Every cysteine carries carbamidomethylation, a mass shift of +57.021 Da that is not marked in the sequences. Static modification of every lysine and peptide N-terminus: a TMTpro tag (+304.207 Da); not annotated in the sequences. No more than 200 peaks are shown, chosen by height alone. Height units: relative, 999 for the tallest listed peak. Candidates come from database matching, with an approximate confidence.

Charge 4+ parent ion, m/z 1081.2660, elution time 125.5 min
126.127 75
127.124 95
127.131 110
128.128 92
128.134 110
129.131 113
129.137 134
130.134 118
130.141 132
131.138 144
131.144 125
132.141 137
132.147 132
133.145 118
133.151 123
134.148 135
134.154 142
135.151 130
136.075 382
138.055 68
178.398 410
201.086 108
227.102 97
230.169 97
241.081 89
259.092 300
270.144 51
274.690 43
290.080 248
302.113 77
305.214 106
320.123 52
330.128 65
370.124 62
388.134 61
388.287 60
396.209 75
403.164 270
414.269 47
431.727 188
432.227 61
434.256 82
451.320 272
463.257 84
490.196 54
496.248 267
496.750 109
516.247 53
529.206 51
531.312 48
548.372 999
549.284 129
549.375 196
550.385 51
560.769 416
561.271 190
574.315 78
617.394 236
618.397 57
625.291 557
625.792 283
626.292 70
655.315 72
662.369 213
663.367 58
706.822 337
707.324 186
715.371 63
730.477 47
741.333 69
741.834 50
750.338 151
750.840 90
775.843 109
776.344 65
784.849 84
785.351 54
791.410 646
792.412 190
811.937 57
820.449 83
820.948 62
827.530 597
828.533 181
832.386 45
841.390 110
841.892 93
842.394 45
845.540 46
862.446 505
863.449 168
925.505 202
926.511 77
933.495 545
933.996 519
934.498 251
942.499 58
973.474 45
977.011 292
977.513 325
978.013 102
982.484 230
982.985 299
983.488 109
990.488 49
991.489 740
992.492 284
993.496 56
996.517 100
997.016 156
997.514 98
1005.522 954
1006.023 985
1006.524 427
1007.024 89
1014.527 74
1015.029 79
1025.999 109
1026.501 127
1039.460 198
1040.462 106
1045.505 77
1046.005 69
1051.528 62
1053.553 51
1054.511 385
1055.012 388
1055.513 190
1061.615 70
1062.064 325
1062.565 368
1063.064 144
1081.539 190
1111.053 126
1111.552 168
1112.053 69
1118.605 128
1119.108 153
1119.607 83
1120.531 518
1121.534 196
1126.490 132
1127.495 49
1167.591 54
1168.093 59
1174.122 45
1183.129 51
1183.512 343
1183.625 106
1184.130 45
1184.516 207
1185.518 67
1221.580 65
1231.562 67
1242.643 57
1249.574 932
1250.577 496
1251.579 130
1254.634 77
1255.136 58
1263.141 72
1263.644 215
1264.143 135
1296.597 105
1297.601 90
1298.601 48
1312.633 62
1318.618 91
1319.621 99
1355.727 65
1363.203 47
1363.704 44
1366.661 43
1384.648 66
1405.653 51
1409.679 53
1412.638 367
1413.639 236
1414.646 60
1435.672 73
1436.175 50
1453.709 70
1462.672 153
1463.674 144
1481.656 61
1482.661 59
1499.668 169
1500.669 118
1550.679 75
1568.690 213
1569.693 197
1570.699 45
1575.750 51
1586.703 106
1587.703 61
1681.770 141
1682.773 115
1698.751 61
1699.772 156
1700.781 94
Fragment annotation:
m/z 548.372: y2
m/z 1006.023: y16-98(2+) 13C
m/z 1005.522: y16-98(2+)
m/z 1249.574: b8
m/z 991.489: b6
m/z 791.410: b4
m/z 827.530: y5-98
m/z 933.495: y14-98(2+)
m/z 933.996: y14-98(2+) 13C
m/z 1120.531: b7
m/z 862.446: b5
m/z 1250.577: b8 13C
m/z 1006.524: y16-98(2+) 13C2
m/z 1055.012: y16(2+) 13C
m/z 1054.511: y16(2+)
m/z 136.075: Imm-Y
m/z 1062.565: y17-98(2+) 13C
m/z 1412.638: b9
m/z 977.513: y15-98(2+) 13C
m/z 1062.064: y17-98(2+)
m/z 259.092: internal EE
m/z 982.985: y14(2+) 13C
m/z 977.011: y15-98(2+)
m/z 992.492: b6 13C
m/z 451.320: y1
m/z 403.164: internal LCE
m/z 934.498: y14-98(2+) 13C2
m/z 290.080: internal CE
m/z 617.394: y3-98
m/z 1413.639: b9 13C
m/z 982.484: y14(2+)
m/z 1568.690: b11-18
m/z 662.369: b3
m/z 925.505: y5
m/z 1569.693: b11-18 13C
m/z 549.375: y2 13C
m/z 1121.534: b7 13C
m/z 1055.513: y16(2+) 13C2
m/z 792.412: b4 13C
m/z 828.533: y5-98 13C
m/z 1499.668: b10
m/z 863.449: b5 13C
m/z 1111.552: y17(2+) 13C
m/z 1699.772: b12
m/z 1119.108: y18-98(2+) 13C
m/z 131.138: reporter
m/z 1063.064: y17-98(2+) 13C2
m/z 134.154: reporter
m/z 1681.770: b12-18
m/z 132.141: reporter
m/z 134.148: reporter
m/z 129.137: reporter
m/z 130.141: reporter
m/z 132.147: reporter
m/z 135.151: reporter
m/z 1251.579: b8 13C2
m/z 549.284: b2
m/z 1118.605: y18-98(2+)
m/z 1026.501: y15(2+) 13C
m/z 1111.053: y17(2+)
m/z 131.144: reporter
m/z 133.151: reporter
m/z 130.134: reporter
m/z 1500.669: b10 13C
m/z 133.145: reporter
m/z 1682.773: b12-18 13C
m/z 129.131: reporter
m/z 127.131: reporter
m/z 128.134: reporter
m/z 1025.999: y15(2+)
m/z 983.488: y14(2+) 13C2
m/z 201.086: internal EA
m/z 1586.703: b11
m/z 305.214: cleaved tag
m/z 1183.625: y19-98(2+) 13C
m/z 978.013: y15-98(2+) 13C2
m/z 227.102: internal PE
m/z 127.124: reporter
m/z 1700.781: b12 13C
m/z 128.128: reporter
m/z 241.081: internal EE-18
m/z 1007.024: y16-98(2+) 13C3
m/z 463.257: y5(2+)
m/z 820.449: y12-98(2+)
m/z 1119.607: y18-98(2+) 13C2
m/z 434.256: b1
m/z 1045.505: y16-18(2+)
m/z 926.511: y5 13C
m/z 126.127: reporter
m/z 1263.141: y20-98(2+)
m/z 1453.709: y10
m/z 1112.053: y17(2+) 13C2
m/z 1046.005: y16-18(2+) 13C
m/z 1231.562: b8-18
m/z 1384.648: a9
m/z 1221.580: a8
m/z 330.128: internal EAE
m/z 1355.727: y10-98
m/z 715.371: y3
m/z 370.124: internal EEE-18
m/z 820.948: y12-98(2+) 13C
m/z 1587.703: b11 13C
m/z 388.134: internal EEE
m/z 1481.656: b10-18
m/z 1414.646: b9 13C2
m/z 1168.093: y18(2+) 13C
m/z 1482.661: b10-18 13C
m/z 663.367: b3 13C
m/z 618.397: y3-98 13C
m/z 993.496: b6 13C2
m/z 1167.591: y18(2+)
m/z 490.196: internal SLCE
m/z 516.247: internal LCEL
m/z 1183.129: y19-98(2+)
m/z 529.206: internal PGMQD
m/z 414.269: y5-98(2+)
m/z 730.477: y4-98
m/z 1363.203: y22-98(2+)
m/z 973.474: b6-18
m/z 1570.699: b11-18 13C2
m/z 1184.130: y19-98(2+) 13C2
m/z 1363.704: y22-98(2+) 13C
m/z 274.690: y2(2+)
Call: EDLEAEEEYSSLCELLGSPEQRPGMQDPLS(+79.97)PK (secure)
Modifications: phosphorylation on S30; Chemical formula: C169[13C]14H292N41[15N]4O68PS2; Calculated monoisotopic mass: 4321.0304 Da; Precursor error: +1.0 ppm; Bond coverage: 22 of 31; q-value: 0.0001; Protein: Retinoic acid-induced protein 1 (RAI1, Q7Z5J4); Protein positions: 863-894; Taxon: Homo sapiens

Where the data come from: The sample derives from Homo sapiens. The study examines the dependency of acute leukemia cells on noncanonical PI3Kγ signaling, including PAK1 as a substrate, and the effects of the PI3Kγ inhibitor eganelisib. These runs are two injections of one TMTpro-18plex multiplexed phosphopeptide-enriched sample, so the conditions are mixed within each run. Conditions of this sample: extract: phosphopeptide enrichment (Fe-NTA). The protease here was trypsin. Mass spectrometer: Orbitrap Fusion Lumos. Fragmentation method: HCD.